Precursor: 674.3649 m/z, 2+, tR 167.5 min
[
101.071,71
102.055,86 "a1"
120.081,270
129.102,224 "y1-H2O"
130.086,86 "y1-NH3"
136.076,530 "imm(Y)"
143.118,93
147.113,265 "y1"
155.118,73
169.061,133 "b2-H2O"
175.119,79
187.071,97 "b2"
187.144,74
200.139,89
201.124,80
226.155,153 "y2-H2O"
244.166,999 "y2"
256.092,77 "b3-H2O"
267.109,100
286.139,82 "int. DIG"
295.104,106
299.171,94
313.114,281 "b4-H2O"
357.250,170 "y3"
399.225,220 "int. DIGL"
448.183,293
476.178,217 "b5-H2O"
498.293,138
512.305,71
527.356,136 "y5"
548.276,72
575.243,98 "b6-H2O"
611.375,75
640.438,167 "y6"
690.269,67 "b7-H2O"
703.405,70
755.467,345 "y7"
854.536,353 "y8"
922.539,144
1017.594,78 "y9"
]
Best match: EGSGYVDIGLIPK [secure, 99%]
Mods: none; Molecular formula: C61H98N14O20; Precursor error: +5.2 ppm; Share of listed intensity explained: 71%; Bonds covered: 9 of 12; Protein match: A disintegrin and metalloproteinase with thrombospondin motifs 12 (ADAMTS12, P58397); Protein positions: 712-724; Observed mass: 1346.715 Da; Residues whose order the peaks leave open: E1-G2, S3-G4, G9-L10

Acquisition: Derived from Homo sapiens. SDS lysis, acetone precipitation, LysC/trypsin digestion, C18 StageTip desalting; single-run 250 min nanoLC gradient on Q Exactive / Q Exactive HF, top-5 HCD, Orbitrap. The sample: material: cell line; strain: OVCA433. Peptides were generated by digestion with trypsin. Fragmentation type: HCD.